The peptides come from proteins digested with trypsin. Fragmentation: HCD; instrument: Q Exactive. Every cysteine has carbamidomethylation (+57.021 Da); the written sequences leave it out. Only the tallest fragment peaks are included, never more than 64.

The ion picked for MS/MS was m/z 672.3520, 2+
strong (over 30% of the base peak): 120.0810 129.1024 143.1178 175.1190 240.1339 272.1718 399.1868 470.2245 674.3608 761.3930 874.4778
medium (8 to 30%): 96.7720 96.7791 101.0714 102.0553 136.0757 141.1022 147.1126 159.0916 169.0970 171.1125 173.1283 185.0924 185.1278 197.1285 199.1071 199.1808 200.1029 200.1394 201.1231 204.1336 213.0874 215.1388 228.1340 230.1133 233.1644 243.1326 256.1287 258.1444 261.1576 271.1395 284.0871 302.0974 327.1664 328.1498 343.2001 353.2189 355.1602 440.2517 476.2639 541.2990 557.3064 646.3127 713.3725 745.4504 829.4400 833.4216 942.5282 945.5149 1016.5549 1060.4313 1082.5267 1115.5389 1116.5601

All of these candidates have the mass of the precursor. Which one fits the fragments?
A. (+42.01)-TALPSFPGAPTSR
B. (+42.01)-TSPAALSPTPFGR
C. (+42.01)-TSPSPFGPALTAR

Answer: B

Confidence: 99%
Marked peaks:
175.12,y1
476.26,y4
674.36,y6
761.39,y7
874.48,y8
945.51,y9
1016.55,y10
557.31,y11²⁺
328.15,b3
399.19,b4
470.22,b5
213.09,b2-H2O
240.13,internal PAA
256.13,internal SPA
327.17,internal SPAA
343.20,internal AALS
353.22,internal PAAL
440.25,internal PAALS
120.08,Imm-F